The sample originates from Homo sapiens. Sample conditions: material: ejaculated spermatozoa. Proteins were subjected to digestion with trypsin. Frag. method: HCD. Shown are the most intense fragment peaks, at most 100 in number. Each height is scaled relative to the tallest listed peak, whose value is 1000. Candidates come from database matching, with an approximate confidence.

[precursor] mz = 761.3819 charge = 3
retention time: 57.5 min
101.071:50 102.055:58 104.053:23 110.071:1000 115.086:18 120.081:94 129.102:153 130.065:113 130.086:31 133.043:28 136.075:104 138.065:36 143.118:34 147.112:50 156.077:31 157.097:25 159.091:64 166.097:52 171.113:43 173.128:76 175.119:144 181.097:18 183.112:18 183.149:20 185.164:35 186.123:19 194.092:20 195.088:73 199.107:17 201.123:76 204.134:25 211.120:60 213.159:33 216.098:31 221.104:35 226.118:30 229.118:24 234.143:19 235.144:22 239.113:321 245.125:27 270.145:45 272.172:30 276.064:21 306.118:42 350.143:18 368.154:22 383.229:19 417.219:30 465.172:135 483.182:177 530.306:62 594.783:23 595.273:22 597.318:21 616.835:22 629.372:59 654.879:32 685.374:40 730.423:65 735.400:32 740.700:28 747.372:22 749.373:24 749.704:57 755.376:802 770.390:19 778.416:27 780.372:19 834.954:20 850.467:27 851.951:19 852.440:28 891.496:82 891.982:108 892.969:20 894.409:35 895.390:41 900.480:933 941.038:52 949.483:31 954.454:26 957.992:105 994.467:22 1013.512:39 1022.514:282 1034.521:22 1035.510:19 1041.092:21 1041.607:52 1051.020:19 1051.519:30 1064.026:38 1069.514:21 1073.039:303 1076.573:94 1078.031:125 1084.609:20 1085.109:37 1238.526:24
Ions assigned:
175.119 → y1
850.467 → y7
1076.573 → y9
616.835 → y10²⁺
685.374 → y11²⁺
778.416 → y13²⁺
851.951 → y14²⁺
900.480 → y15²⁺
957.992 → y16²⁺
1022.514 → y17²⁺
1073.039 → y18²⁺
239.113 → b2
368.154 → b3
483.182 → b4
954.454 → b16²⁺
245.125 → y2-NH3
949.483 → y16-NH3²⁺
1013.512 → y17-H2O²⁺
1064.026 → y18-H2O²⁺
221.104 → b2-H2O
350.143 → b3-H2O
465.172 → b4-H2O
895.390 → b8-H2O
594.783 → b10-H2O²⁺
595.273 → b10-NH3²⁺
211.120 → a2
755.376 → precursor-H2O³⁺
173.128 → internal-IS-CO
183.112 → internal-IS-H2O
201.123 → internal-IS
102.055 → E immonium
110.071 → H immonium
120.081 → F immonium
Proposed peptide: HTEDPFSVHRPETLFNISR - 0.99
PTMs: none; Theoretical neutral mass: 2281.1240 Da; Error: -0.0 ppm; Bonds covered: 12 of 18; Species: Homo sapiens; Precursor neutral mass: 2281.124 Da; Order not fixed by the main ion series: S7-V8, P11-E12, T13-N16, I17-S18